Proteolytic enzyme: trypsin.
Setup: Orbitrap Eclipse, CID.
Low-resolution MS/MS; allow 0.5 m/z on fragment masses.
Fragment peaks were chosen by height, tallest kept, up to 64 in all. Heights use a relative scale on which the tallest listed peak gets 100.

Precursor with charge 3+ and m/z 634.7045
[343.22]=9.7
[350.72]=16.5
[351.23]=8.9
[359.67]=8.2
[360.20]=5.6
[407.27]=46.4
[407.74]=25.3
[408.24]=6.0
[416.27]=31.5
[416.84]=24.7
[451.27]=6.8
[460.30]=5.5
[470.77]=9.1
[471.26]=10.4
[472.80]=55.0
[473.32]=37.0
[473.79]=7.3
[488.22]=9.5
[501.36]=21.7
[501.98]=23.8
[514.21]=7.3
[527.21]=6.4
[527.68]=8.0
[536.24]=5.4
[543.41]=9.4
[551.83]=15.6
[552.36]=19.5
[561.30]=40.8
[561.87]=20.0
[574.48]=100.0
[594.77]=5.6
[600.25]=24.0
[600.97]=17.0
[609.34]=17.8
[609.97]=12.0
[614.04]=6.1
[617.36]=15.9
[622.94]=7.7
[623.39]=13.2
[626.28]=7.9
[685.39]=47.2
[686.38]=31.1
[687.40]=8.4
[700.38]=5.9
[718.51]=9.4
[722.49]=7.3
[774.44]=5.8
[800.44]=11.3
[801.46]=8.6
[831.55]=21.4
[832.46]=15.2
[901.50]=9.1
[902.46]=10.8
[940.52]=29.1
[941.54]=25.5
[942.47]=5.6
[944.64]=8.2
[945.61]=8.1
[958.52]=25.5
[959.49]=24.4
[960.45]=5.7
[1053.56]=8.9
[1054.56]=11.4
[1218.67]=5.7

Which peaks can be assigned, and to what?
460.30 -> y(4)+, 685.39 -> y(7)+, 343.22 -> y(7)++, 800.44 -> y(8)+, 901.50 -> y(9)+, 451.27 -> y(9)++, 958.52 -> y(10)+, 536.24 -> y(11)++, 617.36 -> b(3)+, 718.51 -> b(4)+, 831.55 -> b(5)+, 416.27 -> b(5)++, 944.64 -> b(6)+, 472.80 -> b(6)++, 551.83 -> b(8)++, 609.34 -> b(9)++, 514.21 -> y(5)-NH3+, 527.21 -> y(11)-H2O++

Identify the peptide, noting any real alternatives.
(tmtpro)-AQITLLGTDPGATALR
Conf.: 99%

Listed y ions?
y4, y7, y8, y9, y10 and y11.

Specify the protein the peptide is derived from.
Rifampin monooxygenase (KY5_0184, A0A291Q0U3), residues 337 to 352.

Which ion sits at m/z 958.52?
m/z 958.52 is due to y(10)+, that is, the last 10 residues (GTDPGATALR), charge 1+.

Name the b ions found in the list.
b3, b4, b5, b6, b8 and b9.